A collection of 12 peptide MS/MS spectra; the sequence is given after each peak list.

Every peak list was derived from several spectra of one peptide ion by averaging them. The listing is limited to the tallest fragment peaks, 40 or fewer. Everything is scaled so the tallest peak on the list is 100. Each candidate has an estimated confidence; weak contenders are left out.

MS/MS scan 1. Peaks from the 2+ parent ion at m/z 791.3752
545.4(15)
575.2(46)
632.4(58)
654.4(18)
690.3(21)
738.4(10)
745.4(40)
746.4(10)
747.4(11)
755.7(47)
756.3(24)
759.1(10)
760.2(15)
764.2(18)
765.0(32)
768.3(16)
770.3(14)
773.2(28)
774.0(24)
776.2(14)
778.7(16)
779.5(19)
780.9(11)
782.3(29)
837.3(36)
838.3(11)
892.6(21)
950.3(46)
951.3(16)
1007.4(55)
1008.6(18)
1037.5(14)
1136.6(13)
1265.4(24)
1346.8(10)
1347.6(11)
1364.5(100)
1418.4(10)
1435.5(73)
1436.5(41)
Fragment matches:
545.4 → y5
632.4 → y6
745.4 → y7
892.6 → y8
1007.4 → y9
1136.6 → y10
654.4 → y12++
575.2 → b5
690.3 → b6
837.3 → b7
950.3 → b8
1037.5 → b9
1265.4 → b11
1364.5 → b12
1435.5 → b13
1347.6 → b12-NH3
782.3 → prec-H2O++
746.4 → y7 isotope
838.3 → b7 isotope
951.3 → b8 isotope
1008.6 → y9 isotope
1436.5 → b13 isotope
Candidates, best first:
1. Q(-17.03)YGNEDFLSDLVAK | 99%
Modifications: cyclisation to pyroglutamate on Q1

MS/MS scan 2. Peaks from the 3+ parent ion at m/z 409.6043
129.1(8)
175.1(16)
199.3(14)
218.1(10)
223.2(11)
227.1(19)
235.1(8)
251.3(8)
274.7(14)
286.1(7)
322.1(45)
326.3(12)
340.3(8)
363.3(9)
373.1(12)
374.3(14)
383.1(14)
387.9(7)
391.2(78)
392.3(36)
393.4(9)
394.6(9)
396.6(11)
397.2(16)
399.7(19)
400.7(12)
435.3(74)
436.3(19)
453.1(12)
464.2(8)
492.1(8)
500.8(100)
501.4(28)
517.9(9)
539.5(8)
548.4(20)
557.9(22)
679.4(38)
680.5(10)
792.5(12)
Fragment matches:
175.1 → y1
322.1 → y2
435.3 → y3
548.4 → y4
500.8 → y9++
227.1 → b2
679.4 → b7
340.3 → b7++
792.5 → b8
397.2 → b8++
387.9 → b8-H2O++
517.9 → b10-H2O++
274.7 → y4++ or b6-H2O++
436.3 → y3 isotope
680.5 → b7 isotope
Candidates, best first:
1. LLKPGGLILFR | 99%
Modifications: none

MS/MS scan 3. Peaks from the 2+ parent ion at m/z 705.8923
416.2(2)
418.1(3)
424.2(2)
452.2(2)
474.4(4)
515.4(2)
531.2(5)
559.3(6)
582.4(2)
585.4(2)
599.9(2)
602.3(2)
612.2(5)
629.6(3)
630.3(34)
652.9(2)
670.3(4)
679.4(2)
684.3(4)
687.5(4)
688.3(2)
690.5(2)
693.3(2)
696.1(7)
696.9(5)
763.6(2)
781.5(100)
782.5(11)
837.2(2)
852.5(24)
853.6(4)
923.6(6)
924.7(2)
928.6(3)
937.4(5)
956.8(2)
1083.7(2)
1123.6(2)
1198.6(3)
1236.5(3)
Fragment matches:
474.4 → y4
684.3 → y6
781.5 → y7
852.5 → y8
923.6 → y9
1083.7 → y10
1198.6 → y11
599.9 → y11++
559.3 → b5
630.3 → b6
937.4 → b9
1123.6 → b11
612.2 → b6-H2O
531.2 → a5
782.5 → y7 isotope
853.6 → y8 isotope
924.7 → y9 isotope
Candidates, best first:
1. LVDC(+57.02)AAPPLSVIR | 99%
Modifications: carbamidomethylation on C4

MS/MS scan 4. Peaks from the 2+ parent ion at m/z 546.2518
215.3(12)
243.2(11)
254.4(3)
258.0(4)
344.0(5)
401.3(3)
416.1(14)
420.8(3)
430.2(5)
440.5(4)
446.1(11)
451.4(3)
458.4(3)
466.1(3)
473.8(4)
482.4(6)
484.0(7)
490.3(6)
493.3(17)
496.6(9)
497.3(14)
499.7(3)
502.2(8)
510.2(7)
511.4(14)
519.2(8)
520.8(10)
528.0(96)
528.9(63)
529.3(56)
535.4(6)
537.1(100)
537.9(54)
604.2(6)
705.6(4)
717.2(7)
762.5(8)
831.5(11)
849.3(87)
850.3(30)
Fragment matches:
490.3 → y4
604.2 → y5
762.5 → y7
849.3 → y8
243.2 → b2
717.2 → b7
215.3 → a2
831.5 → b8 or y8-H2O
537.1 → prec-H2O++
850.3 → y8 isotope
Candidates, best first:
1. LESGTNDNNK | 99%
Modifications: none

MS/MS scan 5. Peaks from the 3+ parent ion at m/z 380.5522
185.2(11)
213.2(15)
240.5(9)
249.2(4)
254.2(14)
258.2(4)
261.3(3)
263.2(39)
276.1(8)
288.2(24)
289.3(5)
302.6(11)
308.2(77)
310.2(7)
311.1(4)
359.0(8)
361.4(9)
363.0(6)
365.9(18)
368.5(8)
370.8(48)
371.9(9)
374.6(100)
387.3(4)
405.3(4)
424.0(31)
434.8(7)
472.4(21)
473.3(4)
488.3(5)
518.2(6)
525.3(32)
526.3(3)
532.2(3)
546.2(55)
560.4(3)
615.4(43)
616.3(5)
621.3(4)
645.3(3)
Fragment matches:
276.1 → y2
405.3 → y3
518.2 → y4
615.4 → y5
308.2 → y5++
254.2 → b2
525.3 → b5
263.2 → b5++
258.2 → y2-H2O
302.6 → b6-H2O++
424.0 → b4 or b8-H2O++
374.6 → prec-H2O+++
526.3 → b5 isotope
616.3 → y5 isotope
Candidates, best first:
1. RPGLTPIEEK | 99%
Modifications: none

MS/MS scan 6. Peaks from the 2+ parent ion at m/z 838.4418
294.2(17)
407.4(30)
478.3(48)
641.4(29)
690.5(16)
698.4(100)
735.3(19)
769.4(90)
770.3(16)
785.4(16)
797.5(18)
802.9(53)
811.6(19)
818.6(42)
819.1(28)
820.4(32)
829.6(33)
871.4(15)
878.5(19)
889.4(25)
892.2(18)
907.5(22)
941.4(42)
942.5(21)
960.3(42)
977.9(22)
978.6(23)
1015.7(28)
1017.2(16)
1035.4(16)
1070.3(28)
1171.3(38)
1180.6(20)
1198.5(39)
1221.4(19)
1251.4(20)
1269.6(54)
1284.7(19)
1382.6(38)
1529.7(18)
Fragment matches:
294.2 → y2
407.4 → y3
478.3 → y4
641.4 → y5
698.4 → y6
769.4 → y7
941.4 → y9
1070.3 → y10
1171.3 → y11
1284.7 → y12
735.3 → b6
907.5 → b8
978.6 → b9
1035.4 → b10
1198.5 → b11
1269.6 → b12
1382.6 → b13
1529.7 → b14
690.5 → y13-H2O++
889.4 → b8-H2O
1180.6 → b11-H2O
1251.4 → b12-H2O
829.6 → prec-H2O++
770.3 → y7 isotope
942.5 → y9 isotope
Candidates, best first:
1. MFILTETAAGYAIFK | 99%
Modifications: none

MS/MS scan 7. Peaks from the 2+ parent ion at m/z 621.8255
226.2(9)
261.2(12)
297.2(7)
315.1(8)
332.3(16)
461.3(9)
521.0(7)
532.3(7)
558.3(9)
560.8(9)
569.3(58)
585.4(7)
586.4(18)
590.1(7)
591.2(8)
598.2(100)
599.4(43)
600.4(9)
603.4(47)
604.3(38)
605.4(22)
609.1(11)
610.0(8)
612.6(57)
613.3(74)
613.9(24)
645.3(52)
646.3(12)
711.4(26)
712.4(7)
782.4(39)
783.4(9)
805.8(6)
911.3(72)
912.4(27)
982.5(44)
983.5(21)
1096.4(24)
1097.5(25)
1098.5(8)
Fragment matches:
261.2 → y2
332.3 → y3
461.3 → y4
532.3 → y5
645.3 → y6
598.2 → b6
711.4 → b7
782.4 → b8
911.3 → b9
982.5 → b10
1096.4 → b11
297.2 → b3-H2O
612.6 → prec-H2O++
646.3 → y6 isotope
712.4 → b7 isotope
783.4 → b8 isotope
912.4 → b9 isotope
983.5 → b10 isotope
Candidates, best first:
1. RGTPADLAEANK | 99%
Modifications: none

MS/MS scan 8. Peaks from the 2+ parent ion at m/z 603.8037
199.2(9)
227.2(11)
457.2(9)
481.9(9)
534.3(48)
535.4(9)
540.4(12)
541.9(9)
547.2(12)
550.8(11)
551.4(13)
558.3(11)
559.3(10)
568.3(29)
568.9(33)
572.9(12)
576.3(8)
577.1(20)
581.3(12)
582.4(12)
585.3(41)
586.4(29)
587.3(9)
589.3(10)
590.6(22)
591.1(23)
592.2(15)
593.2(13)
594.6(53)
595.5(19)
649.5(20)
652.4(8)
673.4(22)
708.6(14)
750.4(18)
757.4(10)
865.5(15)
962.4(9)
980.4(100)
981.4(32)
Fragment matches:
534.3 → y4
649.5 → y5
750.4 → y6
865.5 → y7
980.4 → y8
227.2 → b2
457.2 → b4
558.3 → b5
673.4 → b6
540.4 → b5-H2O
199.2 → a2
594.6 → prec-H2O++
535.4 → y4 isotope
981.4 → y8 isotope
Candidates, best first:
1. LLDDTDPYVR | 99%
Modifications: none

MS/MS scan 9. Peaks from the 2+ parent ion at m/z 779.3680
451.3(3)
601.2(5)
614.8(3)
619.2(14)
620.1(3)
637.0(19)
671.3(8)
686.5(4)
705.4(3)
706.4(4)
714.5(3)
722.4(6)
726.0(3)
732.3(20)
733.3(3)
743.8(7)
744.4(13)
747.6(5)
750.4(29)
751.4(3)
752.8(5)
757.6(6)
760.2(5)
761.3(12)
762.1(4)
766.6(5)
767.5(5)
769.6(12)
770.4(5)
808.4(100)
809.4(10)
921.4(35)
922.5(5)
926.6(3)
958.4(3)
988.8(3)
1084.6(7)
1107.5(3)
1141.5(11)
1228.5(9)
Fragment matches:
451.3 → y3
808.4 → y6
921.4 → y7
1084.6 → y8
1141.5 → y9
1228.5 → y10
614.8 → y10++
671.3 → y11++
637.0 → b6
750.4 → b7
1107.5 → b10
619.2 → b6-H2O
732.3 → b7-H2O
722.4 → a7
620.1 → b6-H2O isotope
733.3 → b7-H2O isotope
751.4 → b7 isotope
809.4 → y6 isotope
922.5 → y7 isotope
Candidates, best first:
1. SEISGYLPM(+15.99)LM(+15.99)ER | 99%
Modifications: oxidation on M9 and oxidation on M11

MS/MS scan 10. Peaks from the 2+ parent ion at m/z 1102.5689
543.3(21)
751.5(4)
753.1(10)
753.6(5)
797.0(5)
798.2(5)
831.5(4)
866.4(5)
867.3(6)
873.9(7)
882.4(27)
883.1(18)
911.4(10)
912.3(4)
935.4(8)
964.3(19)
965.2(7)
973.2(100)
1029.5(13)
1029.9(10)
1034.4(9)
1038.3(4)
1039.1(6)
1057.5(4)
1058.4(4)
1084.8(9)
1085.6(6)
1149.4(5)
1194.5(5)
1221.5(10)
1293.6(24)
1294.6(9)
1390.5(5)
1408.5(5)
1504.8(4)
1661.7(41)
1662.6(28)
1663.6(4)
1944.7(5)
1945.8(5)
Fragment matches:
543.3 → y5
1057.5 → y9
1194.5 → y10
1293.6 → y11
1408.5 → y12
797.0 → y14++
882.4 → y16++
911.4 → b9
1661.7 → b15
831.5 → b15++
1944.7 → b18
973.2 → b18++
1029.5 → b19++
1504.8 → y13-NH3
912.3 → b9 isotope
1294.6 → y11 isotope
1662.6 → b15 isotope
1945.8 → b18 isotope
Candidates, best first:
1. LVIDGNAIDVHNERDPADIK | 99%
Modifications: none

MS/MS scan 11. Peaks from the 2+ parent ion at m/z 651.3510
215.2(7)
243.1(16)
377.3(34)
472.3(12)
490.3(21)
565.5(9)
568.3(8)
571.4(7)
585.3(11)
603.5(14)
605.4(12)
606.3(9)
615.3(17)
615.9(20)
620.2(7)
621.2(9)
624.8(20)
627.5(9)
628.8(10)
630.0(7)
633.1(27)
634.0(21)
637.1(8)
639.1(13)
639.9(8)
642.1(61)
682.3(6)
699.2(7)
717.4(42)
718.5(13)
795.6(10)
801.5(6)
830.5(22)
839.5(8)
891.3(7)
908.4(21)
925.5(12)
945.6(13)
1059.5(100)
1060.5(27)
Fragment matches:
377.3 → y3
490.3 → y4
603.5 → y5
717.4 → y6
830.5 → y7
945.6 → y8
1059.5 → y9
243.1 → b2
585.3 → b5
699.2 → b6
925.5 → b8
568.3 → b5-NH3
682.3 → b6-NH3
908.4 → b8-NH3
215.2 → a2
472.3 → b4 or y4-H2O
642.1 → prec-H2O++
718.5 → y6 isotope
1060.5 → y9 isotope
Candidates, best first:
1. LENDLNLLTEK | 99%
Modifications: none

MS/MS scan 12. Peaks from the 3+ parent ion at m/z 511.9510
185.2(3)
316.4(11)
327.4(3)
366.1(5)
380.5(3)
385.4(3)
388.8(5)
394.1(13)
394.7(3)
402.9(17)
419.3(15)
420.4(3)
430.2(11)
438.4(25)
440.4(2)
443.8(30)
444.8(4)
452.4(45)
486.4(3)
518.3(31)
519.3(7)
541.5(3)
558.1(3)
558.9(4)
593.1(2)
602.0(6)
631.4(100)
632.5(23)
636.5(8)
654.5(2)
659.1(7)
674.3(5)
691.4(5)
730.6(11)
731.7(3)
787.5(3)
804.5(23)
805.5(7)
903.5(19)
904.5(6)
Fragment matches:
419.3 → y4
518.3 → y5
631.4 → y6
316.4 → y6++
730.6 → y7
691.4 → b6
804.5 → b7
402.9 → b7++
903.5 → b8
452.4 → b8++
602.0 → b11++
659.1 → b12++
674.3 → b6-NH3
394.1 → b7-H2O++ or b7-NH3++
420.4 → y4 isotope
519.3 → y5 isotope
632.5 → y6 isotope
731.7 → y7 isotope
805.5 → b7 isotope
904.5 → b8 isotope
Candidates, best first:
1. SFRDANLVIVSNAK | 99%
Modifications: none

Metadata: Sample source (organism): Schizosaccharomyces pombe. Frag. method: CID. Fragment tolerance: 0.5 m/z.